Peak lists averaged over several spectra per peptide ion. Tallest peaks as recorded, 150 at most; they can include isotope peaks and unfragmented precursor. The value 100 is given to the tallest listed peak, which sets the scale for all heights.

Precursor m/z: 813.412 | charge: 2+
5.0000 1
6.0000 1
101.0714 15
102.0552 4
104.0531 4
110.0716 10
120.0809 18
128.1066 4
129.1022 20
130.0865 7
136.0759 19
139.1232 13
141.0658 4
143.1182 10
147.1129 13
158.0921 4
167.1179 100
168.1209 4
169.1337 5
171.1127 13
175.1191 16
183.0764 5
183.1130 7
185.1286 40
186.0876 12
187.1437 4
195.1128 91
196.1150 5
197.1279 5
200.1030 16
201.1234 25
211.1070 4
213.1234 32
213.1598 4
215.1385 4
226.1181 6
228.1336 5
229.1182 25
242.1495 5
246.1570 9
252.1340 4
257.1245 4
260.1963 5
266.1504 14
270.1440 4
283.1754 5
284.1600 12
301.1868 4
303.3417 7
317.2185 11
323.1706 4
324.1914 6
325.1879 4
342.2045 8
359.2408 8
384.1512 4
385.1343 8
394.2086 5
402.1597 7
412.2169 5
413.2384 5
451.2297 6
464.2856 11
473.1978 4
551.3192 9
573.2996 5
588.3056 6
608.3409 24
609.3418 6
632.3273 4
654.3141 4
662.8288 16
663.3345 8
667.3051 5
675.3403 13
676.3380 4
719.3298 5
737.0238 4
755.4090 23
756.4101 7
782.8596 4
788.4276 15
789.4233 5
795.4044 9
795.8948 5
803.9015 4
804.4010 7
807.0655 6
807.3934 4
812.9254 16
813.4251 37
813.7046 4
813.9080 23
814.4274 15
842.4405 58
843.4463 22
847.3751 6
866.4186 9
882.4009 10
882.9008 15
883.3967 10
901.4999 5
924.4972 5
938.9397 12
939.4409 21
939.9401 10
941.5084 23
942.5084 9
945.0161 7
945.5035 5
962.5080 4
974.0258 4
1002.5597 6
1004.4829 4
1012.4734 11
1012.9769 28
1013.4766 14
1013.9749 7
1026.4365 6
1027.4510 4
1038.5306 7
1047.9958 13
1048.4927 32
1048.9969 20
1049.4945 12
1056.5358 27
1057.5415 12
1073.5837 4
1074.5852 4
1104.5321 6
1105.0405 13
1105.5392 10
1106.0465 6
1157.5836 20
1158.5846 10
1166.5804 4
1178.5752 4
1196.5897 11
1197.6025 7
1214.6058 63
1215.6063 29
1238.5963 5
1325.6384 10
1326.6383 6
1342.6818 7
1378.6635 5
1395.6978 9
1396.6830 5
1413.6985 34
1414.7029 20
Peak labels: y1 +K (147.1129); y2 +L (260.1963); y3 +G (317.2185); y4 +F (464.2856); y5 +S (551.3192); y6 +G (608.3409); y7 +F (755.4090); y8 +S (842.4405); y9 +V (941.5084); y10 +D (1056.5358); y11 +T (1157.5836); y12 +G (1214.6058); y14 +AQ (1413.6985); b2 +[Acetyl]-GL (213.1234); b3 +A (284.1600); b4 +Q (412.2169); y1-H2O (129.1022); y1-NH3 (130.0865); y10-H2O (1038.5306); y12-H2O (1196.5897); y13-NH3 (1325.6384); y13-H2O++ (662.8288); y14-H2O (1395.6978); y14-NH3 (1396.6830); b2-H2O (195.1128); b3-H2O (266.1504); b4-H2O (394.2086); b5-H2O (451.2297); b7-H2O (667.3051); a2 (185.1286); precursor-H2O++ (804.4010); internal-GL-CO (143.1182); internal-QG-CO (158.0921); internal-GL (171.1127); internal-QG (186.0876); internal-AQ (200.1030); internal-AQG (257.1245); internal-QGTD (402.1597); imm(Q) (101.0714); imm(F) (120.0809); b2-H2O isotope (196.1150); y6 isotope (609.3418); y13-H2O++ isotope (663.3345); y7 isotope (756.4101); y8 isotope (843.4463); y9 isotope (942.5084); y10 isotope (1057.5415); y11 isotope (1158.5846); y12-H2O isotope (1197.6025); y12 isotope (1215.6063); y13-NH3 isotope (1326.6383); y14 isotope (1414.7029)
Match: [Acetyl]-GLAQGTDVSFGSFGLK
Match confidence: 99%
Modifications: acetylation on the N-terminus
Cleavages seen: 14 of 15
Protein: Large ribosomal subunit protein uL16 (rplP, P0ADY7)
Protein positions: 19-34
Taxon: Escherichia coli

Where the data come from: The material is from Escherichia coli. Which fragmentation method? HCD.